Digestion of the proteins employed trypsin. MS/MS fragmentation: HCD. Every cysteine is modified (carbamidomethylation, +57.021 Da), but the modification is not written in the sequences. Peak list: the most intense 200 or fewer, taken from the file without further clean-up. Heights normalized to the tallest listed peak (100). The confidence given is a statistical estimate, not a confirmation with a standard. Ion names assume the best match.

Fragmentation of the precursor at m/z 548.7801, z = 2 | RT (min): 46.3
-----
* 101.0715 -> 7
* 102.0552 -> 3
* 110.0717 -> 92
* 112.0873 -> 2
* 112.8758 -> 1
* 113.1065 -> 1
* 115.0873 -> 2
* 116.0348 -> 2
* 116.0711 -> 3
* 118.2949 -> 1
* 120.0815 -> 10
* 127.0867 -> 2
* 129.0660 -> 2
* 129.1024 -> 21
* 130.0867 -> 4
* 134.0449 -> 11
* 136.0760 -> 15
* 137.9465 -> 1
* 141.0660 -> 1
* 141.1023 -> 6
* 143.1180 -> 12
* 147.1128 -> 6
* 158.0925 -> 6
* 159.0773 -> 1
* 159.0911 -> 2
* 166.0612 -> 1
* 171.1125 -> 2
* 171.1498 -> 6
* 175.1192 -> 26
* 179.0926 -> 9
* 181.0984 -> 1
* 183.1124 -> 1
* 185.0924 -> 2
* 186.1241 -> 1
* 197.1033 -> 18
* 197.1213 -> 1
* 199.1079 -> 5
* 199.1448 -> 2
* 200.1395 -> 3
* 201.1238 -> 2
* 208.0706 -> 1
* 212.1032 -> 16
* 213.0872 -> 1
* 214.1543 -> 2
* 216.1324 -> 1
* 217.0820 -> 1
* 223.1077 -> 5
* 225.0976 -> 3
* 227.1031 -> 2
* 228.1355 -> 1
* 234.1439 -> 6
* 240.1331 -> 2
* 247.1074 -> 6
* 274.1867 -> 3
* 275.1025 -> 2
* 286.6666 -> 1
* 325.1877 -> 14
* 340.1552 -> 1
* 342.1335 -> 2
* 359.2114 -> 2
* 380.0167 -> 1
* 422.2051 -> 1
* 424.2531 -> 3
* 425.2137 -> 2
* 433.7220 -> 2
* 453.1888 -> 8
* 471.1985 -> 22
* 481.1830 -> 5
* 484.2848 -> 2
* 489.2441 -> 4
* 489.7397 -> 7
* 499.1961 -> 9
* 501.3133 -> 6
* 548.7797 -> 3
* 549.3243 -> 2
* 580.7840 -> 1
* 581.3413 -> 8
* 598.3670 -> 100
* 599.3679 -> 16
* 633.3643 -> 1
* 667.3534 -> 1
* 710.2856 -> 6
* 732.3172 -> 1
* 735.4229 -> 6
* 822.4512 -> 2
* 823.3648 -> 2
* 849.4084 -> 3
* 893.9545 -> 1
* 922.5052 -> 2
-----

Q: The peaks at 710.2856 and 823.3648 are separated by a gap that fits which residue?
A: Taking the difference yields 113.0792, in agreement with leucine or isoleucine (L/I), residue mass 113.0841.

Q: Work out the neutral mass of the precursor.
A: 1095.546 Da = 2 × (m/z − 1.00728).

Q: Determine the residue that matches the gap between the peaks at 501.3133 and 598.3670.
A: The residue mass of proline (P) is 97.0528, which matches the gap of 97.0537.

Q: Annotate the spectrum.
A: y1 175.12, y2 274.19, y4 501.31, y5 598.37, y6 735.42, y7 822.45, b2 275.10, b4 499.20, b6 710.29, b7 823.36, y1-NH3 158.09, y4-NH3 484.28, y5-NH3 581.34, b4-H2O 481.18, a2 247.11, a4 471.20, prec²⁺ 548.78, internal-SH-CO 197.10, internal-NI-CO 200.14, internal-PN 212.10, internal-SH 225.10, internal-NI 228.14, internal-PNI 325.19, internal-PNIV 424.25, immonium Q 101.07, immonium H 110.07, immonium R-NH3 112.09, immonium Y 136.08, y5 M+1 599.37

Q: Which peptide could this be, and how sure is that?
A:
* [Gln->pyro-Glu]-QYSHPNIVR (confidence 99%)

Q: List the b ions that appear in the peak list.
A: b2, b4, b6 and b7.

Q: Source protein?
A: Tyrosine-protein kinase Fes/Fps (FES, P07332), residues 613 to 621.

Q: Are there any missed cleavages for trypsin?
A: None.

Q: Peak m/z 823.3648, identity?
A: m/z 823.3648: b7, the first 7 residues (QYSHPNI), charge 1+.